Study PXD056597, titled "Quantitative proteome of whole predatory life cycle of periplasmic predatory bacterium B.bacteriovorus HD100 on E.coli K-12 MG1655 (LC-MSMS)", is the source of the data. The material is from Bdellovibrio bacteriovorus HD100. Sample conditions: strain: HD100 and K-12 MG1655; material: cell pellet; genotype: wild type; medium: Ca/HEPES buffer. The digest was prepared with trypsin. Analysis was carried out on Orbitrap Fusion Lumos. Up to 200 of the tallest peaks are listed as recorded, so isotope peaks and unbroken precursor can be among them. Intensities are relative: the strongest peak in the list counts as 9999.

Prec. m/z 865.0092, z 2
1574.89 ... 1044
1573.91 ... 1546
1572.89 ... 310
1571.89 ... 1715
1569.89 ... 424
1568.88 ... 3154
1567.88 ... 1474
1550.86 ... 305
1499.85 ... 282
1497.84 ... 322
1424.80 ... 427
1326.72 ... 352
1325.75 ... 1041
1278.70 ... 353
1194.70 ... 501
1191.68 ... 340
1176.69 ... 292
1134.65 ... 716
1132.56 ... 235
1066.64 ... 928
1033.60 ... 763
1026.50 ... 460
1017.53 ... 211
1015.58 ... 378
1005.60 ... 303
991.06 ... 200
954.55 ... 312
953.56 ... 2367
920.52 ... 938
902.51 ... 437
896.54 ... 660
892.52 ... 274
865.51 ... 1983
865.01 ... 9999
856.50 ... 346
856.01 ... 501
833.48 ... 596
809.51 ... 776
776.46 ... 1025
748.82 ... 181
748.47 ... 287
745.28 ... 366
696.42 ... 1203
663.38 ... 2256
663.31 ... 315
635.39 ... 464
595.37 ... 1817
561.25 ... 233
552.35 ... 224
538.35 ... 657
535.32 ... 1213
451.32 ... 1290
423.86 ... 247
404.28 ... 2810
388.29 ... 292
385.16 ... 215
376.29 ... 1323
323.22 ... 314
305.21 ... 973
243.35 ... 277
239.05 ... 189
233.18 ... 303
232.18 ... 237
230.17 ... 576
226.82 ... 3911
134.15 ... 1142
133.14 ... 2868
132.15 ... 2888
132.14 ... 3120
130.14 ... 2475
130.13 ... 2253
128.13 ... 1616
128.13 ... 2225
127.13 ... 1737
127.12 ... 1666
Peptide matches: {"(+304.21)-VMQLGSLTGSK(+304.21)": "99%"}
Mass error: -3.6 ppm | Matched intensity: 75% | Protein match: Uncharacterized protein (Bd0214, Q6MR82) | Residues: 101-111 | Species: Bdellovibrio bacteriovorus | Neutral mass: 1728.004 Da
Peak assignments: 127.12 (reporter), 127.13 (reporter), 128.13 (reporter), 128.13 (reporter), 130.13 (reporter), 130.14 (reporter), 132.14 (reporter), 132.15 (reporter), 133.14 (reporter), 134.15 (reporter), 305.21 (intact tag), 376.29 (a1), 404.28 (b1), 451.32 (y1), 535.32 (b2), 538.35 (y2), 595.37 (y3), 635.39 (a3), 663.38 (b3), 696.42 (y4), 748.47 (a4), 776.46 (b4), 809.51 (y5), 833.48 (b5), 856.01 (precursor-H2O^2+), 865.01 (precursor^2+), 865.51 (precursor^2+ M+1), 892.52 (a6), 896.54 (y6), 902.51 (b6-H2O), 920.52 (b6), 953.56 (y7), 954.55 (y7 M+1), 1005.60 (a7), 1015.58 (b7-H2O), 1033.60 (b7), 1066.64 (y8), 1134.65 (b8), 1176.69 (y9-H2O), 1191.68 (b9), 1194.70 (y9), 1278.70 (b10), 1325.75 (y10)